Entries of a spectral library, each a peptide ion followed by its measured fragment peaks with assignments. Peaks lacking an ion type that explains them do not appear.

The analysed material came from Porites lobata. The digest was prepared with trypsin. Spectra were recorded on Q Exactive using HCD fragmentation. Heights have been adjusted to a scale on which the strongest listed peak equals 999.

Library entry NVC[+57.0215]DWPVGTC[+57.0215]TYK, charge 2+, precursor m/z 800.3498
129.103 53 y1-18
130.086 37 y1-17
133.043 160 imm C(cam)
136.076 48 imm Y
147.113 71 y1
159.092 120 imm W
186.124 785 a2
197.128 20 internal PV
214.119 350 b2
260.107 23 internal VC[+57.0215]
276.065 316 internal C[+57.0215]D
310.176 38 y2
355.198 22 internal PVGT
357.123 28 b3-17
374.149 138 b3
375.132 41 internal VC[+57.0215]D
411.224 38 y3
462.144 125 internal C[+57.0215]DW
463.227 21 y8(2+)
472.150 35 b4-17
489.176 135 b4
515.225 26 internal PVGTC[+57.0215]
547.752 20 y9-17(2+)
556.267 32 y9(2+)
571.254 88 y4
647.261 63 a5
658.229 24 b5-17
672.304 43 y5
675.255 59 b5
711.315 19 y6-18
729.324 247 y6
828.392 62 y7
907.436 63 y8-18
925.445 999 y8
1093.515 20 y9-18
1111.525 220 y9
1226.549 99 y10
1369.566 22 y11-17
1386.583 174 y11
How sure: near certain

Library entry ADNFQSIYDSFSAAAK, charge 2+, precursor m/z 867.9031
120.081 342 imm F
129.102 122 y1-18
130.086 82 y1-17
136.076 139 imm Y
147.113 150 y1
159.076 66 a2
187.071 182 b2
201.123 48 y2-17
216.097 54 internal QS
218.150 164 y2
230.077 125 internal DN
234.124 202 internal NF-28
262.118 123 internal NF
273.119 49 a3
276.134 126 internal FQ
283.104 45 b3-18
289.187 207 y3
301.114 567 b3
360.224 143 y4
377.146 70 internal DNF
390.178 82 y8-17(2+)
420.188 338 a4
430.172 80 b4-18
447.256 219 y5
448.183 362 b4
559.214 160 b5-17
576.241 76 b5
594.325 90 y6
635.311 48 y12-18(2+)
645.262 43 b6-18
646.246 100 b6-17
663.273 61 b6
681.357 255 y7
796.383 372 y8
959.446 999 y9
1072.531 347 y10
1159.563 831 y11
1269.607 70 y12-18
1270.598 228 y12-17
1287.622 211 y12
1434.685 74 y13
How sure: near certain